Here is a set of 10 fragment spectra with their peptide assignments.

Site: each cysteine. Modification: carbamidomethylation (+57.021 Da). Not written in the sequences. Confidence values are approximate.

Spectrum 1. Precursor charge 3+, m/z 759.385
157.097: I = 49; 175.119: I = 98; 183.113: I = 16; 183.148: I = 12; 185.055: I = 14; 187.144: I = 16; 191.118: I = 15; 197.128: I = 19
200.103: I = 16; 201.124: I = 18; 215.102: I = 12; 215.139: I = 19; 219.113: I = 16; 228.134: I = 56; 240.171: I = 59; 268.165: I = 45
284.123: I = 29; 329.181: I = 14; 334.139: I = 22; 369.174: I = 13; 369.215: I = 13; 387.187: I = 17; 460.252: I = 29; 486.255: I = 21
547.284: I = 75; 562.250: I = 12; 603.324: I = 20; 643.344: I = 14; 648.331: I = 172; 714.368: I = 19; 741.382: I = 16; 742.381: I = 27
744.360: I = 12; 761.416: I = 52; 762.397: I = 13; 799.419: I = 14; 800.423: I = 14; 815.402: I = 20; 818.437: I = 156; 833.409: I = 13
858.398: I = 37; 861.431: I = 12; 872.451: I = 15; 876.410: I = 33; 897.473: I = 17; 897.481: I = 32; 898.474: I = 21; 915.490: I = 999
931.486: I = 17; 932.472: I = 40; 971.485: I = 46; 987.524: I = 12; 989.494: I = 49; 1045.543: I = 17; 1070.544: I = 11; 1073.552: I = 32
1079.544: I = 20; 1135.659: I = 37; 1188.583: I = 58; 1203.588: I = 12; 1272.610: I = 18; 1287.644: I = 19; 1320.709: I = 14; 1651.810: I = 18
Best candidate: GVAFDLDGTLVDSAPGLTSAVDR - near certain
PTMs: none
Formula: C98H158N26O36
Matched intensity: 78%
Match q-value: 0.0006
Taxon: Enterobacter cloacae
Ions assigned:
ion	m/z
b2	157.097
y1	175.119
internal-TL-CO	187.144
internal-AF-CO	191.118
internal-TL-H2O	197.128
internal-VD	215.102
internal-TL	215.139
internal-AF	219.113
b3	228.134
internal-PGL	268.165
internal-AFD	334.139
internal-PGLT	369.215
internal-LDGT	387.187
y4	460.252
y5	547.284
y6	648.331
y7	761.416
y8-H2O	800.423
y8	818.437
b9-H2O	858.398
b9	876.410
y9-H2O	897.481
y9	915.490
b10-H2O	971.485
b10	989.494
b11-H2O	1070.544
y11	1073.552
y12	1188.583
b12	1203.588
b13-H2O	1272.610
y13	1287.644

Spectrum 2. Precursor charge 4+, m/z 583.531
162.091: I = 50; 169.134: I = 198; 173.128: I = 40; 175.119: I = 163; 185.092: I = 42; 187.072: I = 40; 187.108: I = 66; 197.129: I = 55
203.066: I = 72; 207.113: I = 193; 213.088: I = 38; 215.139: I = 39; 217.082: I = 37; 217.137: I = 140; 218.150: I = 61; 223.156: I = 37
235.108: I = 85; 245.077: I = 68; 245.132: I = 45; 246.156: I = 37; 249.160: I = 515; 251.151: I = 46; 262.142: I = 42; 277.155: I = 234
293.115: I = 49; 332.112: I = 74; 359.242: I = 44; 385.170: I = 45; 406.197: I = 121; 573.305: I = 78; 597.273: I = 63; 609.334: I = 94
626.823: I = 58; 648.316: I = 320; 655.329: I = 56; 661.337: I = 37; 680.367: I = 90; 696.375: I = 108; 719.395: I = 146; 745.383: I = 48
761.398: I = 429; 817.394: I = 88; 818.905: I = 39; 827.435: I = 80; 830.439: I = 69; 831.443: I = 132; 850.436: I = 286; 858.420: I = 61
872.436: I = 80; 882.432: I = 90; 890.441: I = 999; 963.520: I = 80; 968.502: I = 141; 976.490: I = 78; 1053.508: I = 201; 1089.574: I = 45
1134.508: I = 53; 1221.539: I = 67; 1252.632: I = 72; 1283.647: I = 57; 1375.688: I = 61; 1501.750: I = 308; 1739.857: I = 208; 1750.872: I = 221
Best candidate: FSDEIGGHLMSGHIMTTAEVAK - very likely
PTMs: none
Formula: C100H159N27O33S2
Matched intensity: 14%
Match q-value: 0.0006
Ions assigned:
ion	m/z
a2	207.113
y2	218.150
b2	235.108
y19+++	661.337
y7	719.395
y8	850.436
y9	963.520
y17	1739.857

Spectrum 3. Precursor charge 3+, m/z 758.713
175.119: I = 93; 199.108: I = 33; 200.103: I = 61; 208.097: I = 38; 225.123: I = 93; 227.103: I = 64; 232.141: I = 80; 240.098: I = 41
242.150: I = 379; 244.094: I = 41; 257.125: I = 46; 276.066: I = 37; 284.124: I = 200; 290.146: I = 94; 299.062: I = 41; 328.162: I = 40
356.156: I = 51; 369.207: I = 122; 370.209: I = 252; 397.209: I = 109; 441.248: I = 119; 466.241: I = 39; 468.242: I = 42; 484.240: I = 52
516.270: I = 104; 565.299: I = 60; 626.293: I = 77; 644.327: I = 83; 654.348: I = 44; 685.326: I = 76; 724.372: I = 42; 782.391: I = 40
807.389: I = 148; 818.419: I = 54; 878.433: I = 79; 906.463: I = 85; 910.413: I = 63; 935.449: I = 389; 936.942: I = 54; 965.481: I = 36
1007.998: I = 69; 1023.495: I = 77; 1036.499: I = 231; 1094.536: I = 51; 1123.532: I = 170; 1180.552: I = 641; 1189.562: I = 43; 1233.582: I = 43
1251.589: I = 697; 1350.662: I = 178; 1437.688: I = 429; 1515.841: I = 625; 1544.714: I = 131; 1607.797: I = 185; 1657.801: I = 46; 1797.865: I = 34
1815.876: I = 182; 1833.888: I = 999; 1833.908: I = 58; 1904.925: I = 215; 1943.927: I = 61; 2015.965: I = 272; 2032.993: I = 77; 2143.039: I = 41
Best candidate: IQQAPEGLSVAGSTGAYQFHGR - near certain
PTMs: none
Formula: C99H152N30O32
Matched intensity: 77%
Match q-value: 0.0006
Ions assigned:
ion	m/z
y1	175.119
internal-PE-CO	199.108
internal-QA	200.103
b2-NH3	225.123
internal-PE	227.103
y2	232.141
b2	242.150
internal-QQ	257.125
internal-PEG	284.124
internal-QQA	328.162
b3	370.209
internal-PEGL	397.209
b4	441.248
internal-PEGLS	484.240
y4	516.270
y12++	626.293
y5	644.327
b7	724.372
y6	807.389
y7	878.433
b9-H2O	906.463
y8	935.449
y20-H2O++	1007.998
y9	1036.499
y10	1123.532
y11	1180.552
y12-H2O	1233.582
y12	1251.589
y13	1350.662
y14	1437.688
y16	1607.797
y18-H2O	1815.876
y18	1833.888
y19	1904.925
y20-NH3	2015.965
y20	2032.993
y21-H2O	2143.039

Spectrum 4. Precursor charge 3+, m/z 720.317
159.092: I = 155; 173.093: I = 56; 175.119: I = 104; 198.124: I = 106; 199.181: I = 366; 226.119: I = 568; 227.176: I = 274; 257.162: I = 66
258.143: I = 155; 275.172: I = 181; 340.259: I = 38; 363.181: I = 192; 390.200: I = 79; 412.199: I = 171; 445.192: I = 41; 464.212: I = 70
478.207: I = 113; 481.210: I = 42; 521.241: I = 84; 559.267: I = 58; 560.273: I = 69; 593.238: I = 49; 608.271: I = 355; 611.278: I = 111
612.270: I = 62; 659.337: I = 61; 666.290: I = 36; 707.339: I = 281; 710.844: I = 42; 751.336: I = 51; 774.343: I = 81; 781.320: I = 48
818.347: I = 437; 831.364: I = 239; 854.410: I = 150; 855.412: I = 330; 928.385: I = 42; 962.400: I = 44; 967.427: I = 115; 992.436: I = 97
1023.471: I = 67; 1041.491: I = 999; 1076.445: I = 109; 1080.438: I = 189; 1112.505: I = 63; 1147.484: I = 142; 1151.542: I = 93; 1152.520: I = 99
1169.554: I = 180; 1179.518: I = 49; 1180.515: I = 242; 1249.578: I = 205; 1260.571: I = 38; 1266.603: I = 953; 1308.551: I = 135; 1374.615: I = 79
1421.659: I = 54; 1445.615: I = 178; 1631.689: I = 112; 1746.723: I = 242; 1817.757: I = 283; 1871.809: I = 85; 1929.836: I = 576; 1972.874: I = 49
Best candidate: WTSAAMHNIANMGYFSSDR - very likely
PTMs: none
Formula: C93H135N27O29S2
Matched intensity: 14%
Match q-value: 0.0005
Ions assigned:
ion	m/z
W immonium	159.092
y1	175.119
y4	464.212
y5	611.278
y6	774.343
y7	831.364
y8	962.400
y9	1076.445
y10	1147.484
b11-NH3	1180.515
y11	1260.571
y12	1374.615
y17	1871.809
y18	1972.874

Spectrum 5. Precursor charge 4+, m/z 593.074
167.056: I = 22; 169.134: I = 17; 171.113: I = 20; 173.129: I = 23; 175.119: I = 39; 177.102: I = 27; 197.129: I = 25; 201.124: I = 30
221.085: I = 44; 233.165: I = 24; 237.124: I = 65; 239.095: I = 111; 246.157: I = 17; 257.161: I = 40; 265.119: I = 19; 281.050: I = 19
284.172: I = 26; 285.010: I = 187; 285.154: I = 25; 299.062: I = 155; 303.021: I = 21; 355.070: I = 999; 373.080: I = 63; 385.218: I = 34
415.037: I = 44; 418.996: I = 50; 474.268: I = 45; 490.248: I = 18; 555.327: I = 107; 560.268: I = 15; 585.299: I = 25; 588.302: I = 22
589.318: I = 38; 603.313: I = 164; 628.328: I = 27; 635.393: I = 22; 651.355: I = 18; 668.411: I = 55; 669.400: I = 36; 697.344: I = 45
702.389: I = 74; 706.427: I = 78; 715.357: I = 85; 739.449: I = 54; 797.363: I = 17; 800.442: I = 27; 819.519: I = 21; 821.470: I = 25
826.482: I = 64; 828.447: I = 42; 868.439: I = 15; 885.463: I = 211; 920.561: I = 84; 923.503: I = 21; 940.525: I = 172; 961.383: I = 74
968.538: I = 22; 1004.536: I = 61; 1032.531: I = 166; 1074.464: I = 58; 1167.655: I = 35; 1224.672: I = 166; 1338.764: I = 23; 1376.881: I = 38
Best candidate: M[Oxidation]NRPLSLGFIGGGINSAIGLTHK - near certain
PTMs: oxidation on M1
Formula: C104H173N31O30S
Matched intensity: 34%
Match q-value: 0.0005
Taxon: Enterobacter cloacae
Ions assigned:
ion	m/z
y2	284.172
internal-GIN	285.154
y3	385.218
y5	555.327
b5	628.328
b6-CH4SO	651.355
y6	668.411
b6-H2O	697.344
b6	715.357
y7	739.449
a7	800.442
b8-CH4SO	821.470
y8	826.482
b7	828.447
b8-NH3	868.439
b8	885.463
y9-NH3	923.503
y9	940.525
b9-CH4SO	968.538
a9	1004.536
b9	1032.531
y12	1167.655
y13	1224.672

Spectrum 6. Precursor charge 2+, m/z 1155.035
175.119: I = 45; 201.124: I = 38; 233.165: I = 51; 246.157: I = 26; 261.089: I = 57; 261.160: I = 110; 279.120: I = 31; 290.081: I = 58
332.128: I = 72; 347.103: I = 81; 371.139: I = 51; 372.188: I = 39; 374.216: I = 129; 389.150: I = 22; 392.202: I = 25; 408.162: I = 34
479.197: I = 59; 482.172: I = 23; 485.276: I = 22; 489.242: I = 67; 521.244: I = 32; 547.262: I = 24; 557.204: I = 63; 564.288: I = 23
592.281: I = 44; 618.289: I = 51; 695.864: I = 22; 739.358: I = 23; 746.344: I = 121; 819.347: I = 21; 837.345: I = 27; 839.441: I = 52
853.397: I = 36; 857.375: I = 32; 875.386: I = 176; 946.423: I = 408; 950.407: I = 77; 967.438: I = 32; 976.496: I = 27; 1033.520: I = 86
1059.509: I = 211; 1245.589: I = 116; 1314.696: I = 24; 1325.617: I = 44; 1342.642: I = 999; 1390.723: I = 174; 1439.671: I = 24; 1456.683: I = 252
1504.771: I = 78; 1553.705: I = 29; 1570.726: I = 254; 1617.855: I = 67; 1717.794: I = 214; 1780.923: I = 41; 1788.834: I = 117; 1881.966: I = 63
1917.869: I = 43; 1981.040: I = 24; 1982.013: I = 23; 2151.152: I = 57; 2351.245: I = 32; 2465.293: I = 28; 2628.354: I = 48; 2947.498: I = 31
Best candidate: LFMEAFNNPWLAEQEDQAR - near certain
PTMs: none
Formula: C103H149N27O32S
Matched intensity: 74%
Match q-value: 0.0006
Ions assigned:
ion	m/z
y1	175.119
a2	233.165
y2	246.157
internal-ME	261.089
b2	261.160
internal-MEA	332.128
y3	374.216
b3	392.202
internal-FME	408.162
internal-FMEA	479.197
y4	489.242
b4	521.244
a5	564.288
b5	592.281
y5	618.289
y6	746.344
b7	853.397
y7-H2O	857.375
y7	875.386
y8	946.423
b8-NH3	950.407
b8	967.438
y9	1059.509
y10	1245.589
y11-NH3	1325.617
y11	1342.642
y12	1456.683
y13-NH3	1553.705
y13	1570.726
y14	1717.794
y15	1788.834
y16	1917.869

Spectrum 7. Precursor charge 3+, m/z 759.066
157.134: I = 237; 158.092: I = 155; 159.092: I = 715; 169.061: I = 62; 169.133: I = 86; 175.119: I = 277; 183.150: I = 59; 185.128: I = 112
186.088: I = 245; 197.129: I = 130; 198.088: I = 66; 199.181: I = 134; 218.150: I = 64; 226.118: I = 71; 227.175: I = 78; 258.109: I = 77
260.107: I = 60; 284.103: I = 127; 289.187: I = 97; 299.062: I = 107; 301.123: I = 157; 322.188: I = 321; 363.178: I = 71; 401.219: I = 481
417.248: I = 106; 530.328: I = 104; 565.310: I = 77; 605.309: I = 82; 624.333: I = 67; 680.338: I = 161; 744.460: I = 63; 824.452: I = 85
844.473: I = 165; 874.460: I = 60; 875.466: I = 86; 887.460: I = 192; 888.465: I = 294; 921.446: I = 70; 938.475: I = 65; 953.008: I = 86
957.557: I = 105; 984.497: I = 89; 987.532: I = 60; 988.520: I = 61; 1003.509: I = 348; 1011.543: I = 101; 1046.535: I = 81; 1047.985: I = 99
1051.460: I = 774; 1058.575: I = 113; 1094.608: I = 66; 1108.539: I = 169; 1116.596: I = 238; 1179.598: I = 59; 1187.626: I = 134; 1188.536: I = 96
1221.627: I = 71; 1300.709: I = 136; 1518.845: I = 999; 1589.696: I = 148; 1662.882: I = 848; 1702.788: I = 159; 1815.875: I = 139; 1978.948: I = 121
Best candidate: ALWNQPAGHLEANETLLQAAK - near certain
PTMs: none
Formula: C101H159N29O31
Matched intensity: 28%
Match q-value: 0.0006
Taxon: Enterobacter cloacae
Ions assigned:
ion	m/z
a2	157.134
W immonium	159.092
b2	185.128
y2	218.150
internal-PAG	226.118
y3	289.187
internal-PAGH	363.178
y4	417.248
y5	530.328
y7	744.460
y17-NH3++	887.460
y10	1058.575
y11	1187.626
y12	1300.709
y16	1662.882

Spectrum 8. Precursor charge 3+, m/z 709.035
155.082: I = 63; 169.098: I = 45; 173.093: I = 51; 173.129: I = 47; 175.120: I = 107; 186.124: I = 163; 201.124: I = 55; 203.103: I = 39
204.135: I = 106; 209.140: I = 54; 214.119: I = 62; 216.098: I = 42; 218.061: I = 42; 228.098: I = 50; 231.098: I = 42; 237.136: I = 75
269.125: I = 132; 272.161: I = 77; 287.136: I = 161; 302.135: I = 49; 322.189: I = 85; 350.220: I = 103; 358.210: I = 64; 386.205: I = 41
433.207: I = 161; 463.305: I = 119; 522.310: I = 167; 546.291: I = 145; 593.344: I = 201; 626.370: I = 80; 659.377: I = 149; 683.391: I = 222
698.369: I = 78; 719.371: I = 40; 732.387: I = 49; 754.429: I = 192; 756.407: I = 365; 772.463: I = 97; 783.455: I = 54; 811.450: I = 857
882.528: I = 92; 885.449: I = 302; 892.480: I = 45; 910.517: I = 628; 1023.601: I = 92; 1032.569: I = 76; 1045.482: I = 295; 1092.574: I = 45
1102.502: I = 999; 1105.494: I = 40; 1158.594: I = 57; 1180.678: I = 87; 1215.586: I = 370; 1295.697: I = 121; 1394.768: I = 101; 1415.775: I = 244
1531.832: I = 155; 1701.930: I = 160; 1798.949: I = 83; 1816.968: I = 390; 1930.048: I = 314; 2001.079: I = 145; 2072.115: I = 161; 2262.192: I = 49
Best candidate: HVIIYGAGVIGCEYASIFR - near certain
PTMs: only the fixed ones
Formula: C98H149N25O26S
Matched intensity: 58%
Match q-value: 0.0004
Taxon: Enterobacter cloacae
Ions assigned:
ion	m/z
internal-SI-CO	173.129
y1	175.120
internal-SI	201.124
a2	209.140
internal-GC	218.061
b2	237.136
internal-ASI	272.161
y2	322.189
b3	350.220
b4	463.305
y4	522.310
y5	593.344
b5	626.370
b6	683.391
b7	754.429
y6	756.407
a8	783.455
b8	811.450
a9	882.528
y7	885.449
b9	910.517
b10	1023.601
y8	1045.482
y9	1102.502
y10	1215.586

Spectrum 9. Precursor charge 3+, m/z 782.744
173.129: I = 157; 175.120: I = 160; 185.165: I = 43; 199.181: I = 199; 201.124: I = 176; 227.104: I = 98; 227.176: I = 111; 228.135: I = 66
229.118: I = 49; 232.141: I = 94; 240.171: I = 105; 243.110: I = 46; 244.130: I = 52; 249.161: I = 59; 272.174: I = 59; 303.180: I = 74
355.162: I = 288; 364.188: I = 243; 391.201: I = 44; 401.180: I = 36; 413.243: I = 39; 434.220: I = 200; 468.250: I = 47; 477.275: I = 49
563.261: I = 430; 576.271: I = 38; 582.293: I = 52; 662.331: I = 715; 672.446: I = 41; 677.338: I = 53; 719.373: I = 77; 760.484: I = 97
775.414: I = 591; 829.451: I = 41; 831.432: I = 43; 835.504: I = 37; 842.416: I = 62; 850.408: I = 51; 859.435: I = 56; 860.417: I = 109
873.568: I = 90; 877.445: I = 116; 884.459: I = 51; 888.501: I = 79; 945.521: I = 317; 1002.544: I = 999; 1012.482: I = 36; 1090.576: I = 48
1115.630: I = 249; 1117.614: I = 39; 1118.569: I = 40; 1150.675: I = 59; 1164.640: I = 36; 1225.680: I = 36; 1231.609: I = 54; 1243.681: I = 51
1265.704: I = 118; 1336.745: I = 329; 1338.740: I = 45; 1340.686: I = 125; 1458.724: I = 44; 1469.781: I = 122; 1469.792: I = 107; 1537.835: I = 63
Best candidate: SIYINQGTPEQLGGLLVEMAGR - near certain
PTMs: none
Formula: C102H168N28O33S
Matched intensity: 76%
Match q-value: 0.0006
Taxon: Enterobacter cloacae
Ions assigned:
ion	m/z
a2	173.129
y1	175.120
internal-LL-CO	199.181
b2	201.124
internal-PE	227.104
internal-LL	227.176
internal-IN	228.135
internal-VE	229.118
y2	232.141
internal-NQ	243.110
y3	303.180
internal-PEQ	355.162
b3	364.188
internal-YIN	391.201
internal-NQGT	401.180
y4	434.220
internal-PEQL	468.250
b4	477.275
y5	563.261
internal-PEQLGG	582.293
y6	662.331
b6	719.373
y7	775.414
b8-H2O	859.435
b8-NH3	860.417
b8	877.445
y8	888.501
y9	945.521
y10	1002.544
y11	1115.630
y12-H2O	1225.680
b11	1231.609
y12	1243.681
b14	1458.724
y14	1469.781

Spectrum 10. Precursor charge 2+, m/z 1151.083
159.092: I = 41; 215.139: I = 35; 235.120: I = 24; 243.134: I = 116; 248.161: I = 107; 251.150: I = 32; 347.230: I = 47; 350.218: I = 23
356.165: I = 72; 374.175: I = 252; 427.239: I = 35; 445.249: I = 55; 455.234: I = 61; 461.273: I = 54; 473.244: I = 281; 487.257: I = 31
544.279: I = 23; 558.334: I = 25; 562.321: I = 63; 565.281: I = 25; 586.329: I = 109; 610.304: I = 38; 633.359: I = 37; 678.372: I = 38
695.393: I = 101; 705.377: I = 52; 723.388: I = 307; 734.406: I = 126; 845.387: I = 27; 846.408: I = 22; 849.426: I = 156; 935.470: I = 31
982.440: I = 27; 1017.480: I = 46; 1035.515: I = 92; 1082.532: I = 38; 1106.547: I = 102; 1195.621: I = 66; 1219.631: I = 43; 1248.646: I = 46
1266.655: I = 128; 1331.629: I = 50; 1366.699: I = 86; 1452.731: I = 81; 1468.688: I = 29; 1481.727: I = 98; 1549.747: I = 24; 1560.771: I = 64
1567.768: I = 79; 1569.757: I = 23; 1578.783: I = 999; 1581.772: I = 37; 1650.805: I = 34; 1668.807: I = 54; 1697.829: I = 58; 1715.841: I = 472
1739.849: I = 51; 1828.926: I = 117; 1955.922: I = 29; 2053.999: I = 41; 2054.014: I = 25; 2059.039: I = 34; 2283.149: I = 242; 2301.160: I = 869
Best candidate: ELMVIHPDFLAWDTATNVTK - near certain
PTMs: none
Formula: C105H161N25O31S
Matched intensity: 89%
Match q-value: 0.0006
Taxon: Enterobacter cloacae
Ions assigned:
ion	m/z
W immonium	159.092
a2	215.139
internal-HP	235.120
b2	243.134
y2	248.161
internal-IH	251.150
y3	347.230
internal-VIH	350.218
b3-H2O	356.165
b3	374.175
a4	445.249
b4-H2O	455.234
y4	461.273
b4	473.244
internal-PDFLA	544.279
a5	558.334
y5	562.321
b5	586.329
y6	633.359
a6	695.393
b6-H2O	705.377
b6	723.388
y7	734.406
y8	849.426
b8	935.470
y9	1035.515
b9	1082.532
y10	1106.547
b10	1195.621
y11	1219.631
b11-H2O	1248.646
b11	1266.655
y12	1366.699
b12	1452.731
y13	1481.727
b13-H2O	1549.747
y14-H2O	1560.771
b13	1567.768
y14	1578.783
b14-H2O	1650.805
b14	1668.807
y15-H2O	1697.829
y15	1715.841
b15	1739.849
y16	1828.926
b18	2053.999
y18	2059.039
parent	2301.160

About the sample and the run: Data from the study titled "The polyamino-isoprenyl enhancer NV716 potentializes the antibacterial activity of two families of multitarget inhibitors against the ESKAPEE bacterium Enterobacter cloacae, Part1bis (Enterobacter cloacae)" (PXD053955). Sampled organism(s): Enterobacter cloacae. Proteins were proteolysed with trypsin. The mass spectrometer was Q Exactive Plus. Fragment m/z values are singly charged equivalents where a charge could be assigned, and as recorded otherwise.